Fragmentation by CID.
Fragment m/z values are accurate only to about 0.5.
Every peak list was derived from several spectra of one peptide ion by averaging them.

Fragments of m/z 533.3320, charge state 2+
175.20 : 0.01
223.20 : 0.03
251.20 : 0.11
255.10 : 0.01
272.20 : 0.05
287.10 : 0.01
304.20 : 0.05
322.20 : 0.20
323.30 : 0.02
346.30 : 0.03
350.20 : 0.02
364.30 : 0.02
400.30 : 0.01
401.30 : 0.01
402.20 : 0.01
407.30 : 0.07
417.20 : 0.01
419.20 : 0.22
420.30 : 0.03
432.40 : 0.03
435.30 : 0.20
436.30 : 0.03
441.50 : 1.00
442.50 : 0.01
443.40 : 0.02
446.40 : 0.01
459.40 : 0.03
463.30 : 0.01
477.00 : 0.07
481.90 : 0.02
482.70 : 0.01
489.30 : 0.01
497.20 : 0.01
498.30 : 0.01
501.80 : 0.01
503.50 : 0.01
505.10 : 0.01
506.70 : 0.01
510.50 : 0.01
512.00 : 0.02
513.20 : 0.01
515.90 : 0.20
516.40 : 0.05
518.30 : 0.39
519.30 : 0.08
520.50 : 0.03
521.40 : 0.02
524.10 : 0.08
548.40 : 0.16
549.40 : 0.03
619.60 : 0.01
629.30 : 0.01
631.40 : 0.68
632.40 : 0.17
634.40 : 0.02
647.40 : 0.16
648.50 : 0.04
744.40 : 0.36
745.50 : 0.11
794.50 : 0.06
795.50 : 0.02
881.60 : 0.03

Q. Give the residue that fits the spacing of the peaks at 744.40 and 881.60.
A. The gap comes to 137.20. The residue that fits is histidine (H), residue mass 137.06.

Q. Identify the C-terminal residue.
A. Arginine, symbol R.

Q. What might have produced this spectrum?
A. {"LAHLIVFPR": "99%"}

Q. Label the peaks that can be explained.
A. y2 = 272.20, y3 = 419.20, y4 = 518.30, y5 = 631.40, y6 = 744.40, y7 = 881.60, y7 2+ = 441.50, y8 2+ = 477.00, b3 = 322.20, b4 = 435.30, b5 = 548.40, b6 = 647.40, b7 = 794.50, b3-H2O = 304.20, a4 = 407.30, precursor-H2O 2+ = 524.10, y3 isotope = 420.30, b4 isotope = 436.30, y4 isotope = 519.30, b5 isotope = 549.40, y5 isotope = 632.40, b6 isotope = 648.50, y6 isotope = 745.50, b7 isotope = 795.50

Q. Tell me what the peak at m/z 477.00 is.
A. For m/z 477.00, the assignment is y8 2+: the last 8 residues (AHLIVFPR), charge 2+.

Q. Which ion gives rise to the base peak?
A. The peak at m/z 441.50 comes from y7 2+, that is, the last 7 residues (HLIVFPR), charge 2+.

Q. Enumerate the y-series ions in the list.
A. y2, y3, y4, y5, y6, y7 and y8.